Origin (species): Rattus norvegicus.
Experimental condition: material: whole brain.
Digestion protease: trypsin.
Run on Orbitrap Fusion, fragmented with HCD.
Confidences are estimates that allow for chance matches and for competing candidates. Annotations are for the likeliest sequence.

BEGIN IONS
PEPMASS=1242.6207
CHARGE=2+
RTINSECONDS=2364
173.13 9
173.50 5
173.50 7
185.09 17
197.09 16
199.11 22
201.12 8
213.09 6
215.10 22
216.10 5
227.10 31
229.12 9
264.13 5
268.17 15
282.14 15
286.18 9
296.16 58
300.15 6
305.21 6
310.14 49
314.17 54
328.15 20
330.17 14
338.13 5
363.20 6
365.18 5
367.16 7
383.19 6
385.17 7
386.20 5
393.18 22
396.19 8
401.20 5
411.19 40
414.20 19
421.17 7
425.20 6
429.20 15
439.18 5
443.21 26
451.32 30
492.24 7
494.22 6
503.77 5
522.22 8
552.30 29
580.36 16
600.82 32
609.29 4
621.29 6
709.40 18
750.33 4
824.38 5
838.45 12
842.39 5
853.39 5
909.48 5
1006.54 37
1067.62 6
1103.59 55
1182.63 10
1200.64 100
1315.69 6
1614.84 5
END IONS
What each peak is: 1200.64 (y8); 296.16 (b3-18); 1103.59 (y7); 314.17 (b3); 310.14 (internal PET-18); 1006.54 (y6); 227.10 (internal EP); 451.32 (y1); 443.21 (b4); 215.10 (b2); 199.11 (internal TP); 328.15 (internal PET); 414.20 (internal PTTN); 709.40 (y3); 580.36 (y2); 197.09 (b2-18); 429.20 (internal PETT); 282.14 (internal TTP-18); 330.17 (internal TVE); 838.45 (y4); 1182.63 (y8-18); 286.18 (a3); 229.12 (internal VE); 173.13 (internal TV-28); 201.12 (internal TV); 492.24 (internal PPPAE); 621.29 (internal PPPAEE); 425.20 (b4-18); 305.21 (cleaved tag); 363.20 (internal PPPA); 300.15 (internal TTP); 909.48 (y5); 853.39 (b8-18); 216.10 (internal TN); 401.20 (internal TTPT)
Best candidate: [Acetyl]-ATVEPETTPTTNPPPAEEEK[TMTpro] [0.99]
Modified residues: acetylation on the N-terminus and a TMTpro tag on K20
Molecular formula: C101[13C]7H171N23[15N]2O41
Calculated monoisotopic mass: 2483.2240 Da
Bond coverage: 11 of 19
Protein match: Eukaryotic translation initiation factor 4E (Eif4e, P63074)
Protein positions: 2-21
Organism: Rattus norvegicus
Precursor neutral mass: 2483.227 Da